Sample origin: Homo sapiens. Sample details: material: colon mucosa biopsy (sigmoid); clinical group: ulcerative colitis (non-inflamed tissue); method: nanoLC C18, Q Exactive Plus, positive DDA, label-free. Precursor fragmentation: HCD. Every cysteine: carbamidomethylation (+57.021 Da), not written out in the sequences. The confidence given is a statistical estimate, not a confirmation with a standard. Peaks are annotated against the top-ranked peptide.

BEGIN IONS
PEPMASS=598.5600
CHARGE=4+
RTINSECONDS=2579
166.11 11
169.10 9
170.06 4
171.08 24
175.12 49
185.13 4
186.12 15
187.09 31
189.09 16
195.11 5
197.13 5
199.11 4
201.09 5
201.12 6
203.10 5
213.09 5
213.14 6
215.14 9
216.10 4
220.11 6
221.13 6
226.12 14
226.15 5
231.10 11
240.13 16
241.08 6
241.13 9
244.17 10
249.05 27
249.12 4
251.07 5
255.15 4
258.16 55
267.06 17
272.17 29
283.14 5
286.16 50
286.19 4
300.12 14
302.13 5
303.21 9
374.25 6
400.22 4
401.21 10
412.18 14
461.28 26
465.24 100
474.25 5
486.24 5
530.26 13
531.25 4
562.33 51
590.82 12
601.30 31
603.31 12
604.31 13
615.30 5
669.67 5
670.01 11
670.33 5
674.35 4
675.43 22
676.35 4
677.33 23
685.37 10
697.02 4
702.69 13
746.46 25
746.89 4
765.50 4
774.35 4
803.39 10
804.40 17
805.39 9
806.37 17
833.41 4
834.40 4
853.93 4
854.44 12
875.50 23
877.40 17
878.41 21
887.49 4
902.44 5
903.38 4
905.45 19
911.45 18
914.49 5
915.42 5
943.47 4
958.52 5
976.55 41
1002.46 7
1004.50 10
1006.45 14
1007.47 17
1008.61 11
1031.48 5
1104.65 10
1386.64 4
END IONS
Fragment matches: 175.12 is y1 +R | 303.21 is y2 +K | 374.25 is y3 +A | 461.28 is y4 +S | 562.33 is y5 +T | 746.46 is y7 +AL | 875.50 is y8 +E | 976.55 is y9 +T | 1104.65 is y10 +K | 853.93 is y15^2+ | 911.45 is y16^2+ +D | 669.67 is y18^3+ +GK | 702.69 is y19^3+ +V | 286.16 is b2 +VW | 685.37 is b6 | 286.19 is y2-NH3 | 958.52 is y9-H2O | 902.44 is y16-H2O^2+ | 258.16 is a2 | 302.13 is internal TEA | 400.22 is internal VGKD | 670.01 is y18^3+ isotope
Peptide: VWVGKDSQEEEKTEALTSAKR
How sure: 99%
Could also be: none
PTMs: none
Chemical formula: C102H167N29O37
Calculated mass: 2390.2078 Da
Precursor error: +1.3 ppm
Intensity explained: 33%
Protein match: Gelsolin (GSN, P06396)
Protein positions: 709-729
Observed mass: 2390.211 Da